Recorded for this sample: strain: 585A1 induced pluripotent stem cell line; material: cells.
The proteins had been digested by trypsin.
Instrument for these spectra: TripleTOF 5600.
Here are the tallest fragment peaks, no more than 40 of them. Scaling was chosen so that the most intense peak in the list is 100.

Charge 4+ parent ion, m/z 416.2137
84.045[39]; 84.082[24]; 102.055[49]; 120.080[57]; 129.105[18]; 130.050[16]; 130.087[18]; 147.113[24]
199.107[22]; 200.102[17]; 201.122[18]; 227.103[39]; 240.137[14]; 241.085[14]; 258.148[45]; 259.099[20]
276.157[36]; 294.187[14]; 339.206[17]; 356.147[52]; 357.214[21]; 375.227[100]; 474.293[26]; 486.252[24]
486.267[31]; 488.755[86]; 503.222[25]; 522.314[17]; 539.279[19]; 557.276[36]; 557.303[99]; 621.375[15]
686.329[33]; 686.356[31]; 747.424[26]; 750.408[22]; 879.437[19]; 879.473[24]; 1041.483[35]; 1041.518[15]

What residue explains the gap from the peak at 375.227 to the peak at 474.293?
Observed 99.066, residue mass 99.068, matched to valine (V).

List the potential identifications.
* KVEEAEPEEFVVEK - confident, 99%

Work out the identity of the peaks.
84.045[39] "E-H2O immonium"; 84.082[24] "K-NH3 immonium"; 102.055[49] "E immonium"; 120.080[57] "F immonium"; 129.105[18] "?"; 130.050[16] "?"; 130.087[18] "y1-NH3"; 147.113[24] "y1"
199.107[22] "internal EP-CO"; 200.102[17] "?"; 201.122[18] "?"; 227.103[39] "internal EP"; 240.137[14] "?"; 241.085[14] "?"; 258.148[45] "y2-H2O"; 259.099[20] "?"
276.157[36] "y2"; 294.187[14] "?"; 339.206[17] "b3-H2O"; 356.147[52] "internal EPE"; 357.214[21] "b3"; 375.227[100] "y3"; 474.293[26] "y4"; 486.252[24] "b4"
486.267[31] "?"; 488.755[86] "y8^2"; 503.222[25] "?"; 522.314[17] "?"; 539.279[19] "b5-H2O"; 557.276[36] "?"; 557.303[99] "b5"; 621.375[15] "?"
686.329[33] "b6"; 686.356[31] "?"; 747.424[26] "?"; 750.408[22] "y6"; 879.437[19] "y7"; 879.473[24] "?"; 1041.483[35] "b9"; 1041.518[15] "?"

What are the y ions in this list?
y1, y2, y3, y4, y6, y7 and y8.

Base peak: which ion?
The identity of the m/z 375.227 peak is y3: the last 3 residues (VEK), charge 1+.

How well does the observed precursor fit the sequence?
A theoretical m/z of 416.2122 puts the error at +3.7 ppm.

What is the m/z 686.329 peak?
The ion b6 accounts for m/z 686.329: the first 6 residues (KVEEAE), charge 1+.